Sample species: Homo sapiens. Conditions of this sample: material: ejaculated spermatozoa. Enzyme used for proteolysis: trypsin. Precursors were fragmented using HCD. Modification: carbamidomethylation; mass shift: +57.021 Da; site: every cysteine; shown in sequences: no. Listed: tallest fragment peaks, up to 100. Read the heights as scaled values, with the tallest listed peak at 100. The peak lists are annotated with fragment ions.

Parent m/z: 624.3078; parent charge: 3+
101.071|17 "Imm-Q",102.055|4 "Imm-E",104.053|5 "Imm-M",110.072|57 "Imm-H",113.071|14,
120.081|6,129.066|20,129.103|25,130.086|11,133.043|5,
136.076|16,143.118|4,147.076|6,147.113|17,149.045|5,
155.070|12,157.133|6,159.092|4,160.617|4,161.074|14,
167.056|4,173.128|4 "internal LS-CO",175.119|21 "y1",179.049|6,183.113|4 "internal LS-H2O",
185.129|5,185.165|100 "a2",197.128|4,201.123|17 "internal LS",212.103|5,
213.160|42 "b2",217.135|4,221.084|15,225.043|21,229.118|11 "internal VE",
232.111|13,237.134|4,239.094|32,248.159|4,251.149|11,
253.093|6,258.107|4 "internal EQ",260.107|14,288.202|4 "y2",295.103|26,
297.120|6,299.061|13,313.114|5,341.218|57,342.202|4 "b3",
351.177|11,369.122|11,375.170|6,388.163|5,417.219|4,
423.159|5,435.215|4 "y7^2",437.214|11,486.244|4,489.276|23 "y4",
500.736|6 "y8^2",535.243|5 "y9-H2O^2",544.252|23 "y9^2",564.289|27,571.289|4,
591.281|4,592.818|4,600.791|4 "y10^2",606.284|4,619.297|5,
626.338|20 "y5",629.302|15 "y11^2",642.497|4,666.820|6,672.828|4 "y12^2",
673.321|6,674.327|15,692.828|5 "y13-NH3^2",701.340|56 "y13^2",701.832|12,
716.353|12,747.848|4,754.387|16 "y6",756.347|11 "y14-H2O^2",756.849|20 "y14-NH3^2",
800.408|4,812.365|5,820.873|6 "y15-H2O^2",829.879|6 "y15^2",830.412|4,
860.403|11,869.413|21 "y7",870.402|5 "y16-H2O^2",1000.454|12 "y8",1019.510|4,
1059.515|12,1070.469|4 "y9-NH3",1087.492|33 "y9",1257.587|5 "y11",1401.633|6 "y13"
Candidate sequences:
1. LVEQGSGLSMDQHSNIR - very strong, 99%
Modified residues: none
Error: +0.7 ppm
Organism: Homo sapiens
Neutral mass: 1869.902 Da
Residues whose order the peaks leave open: L1-V2, S14-N15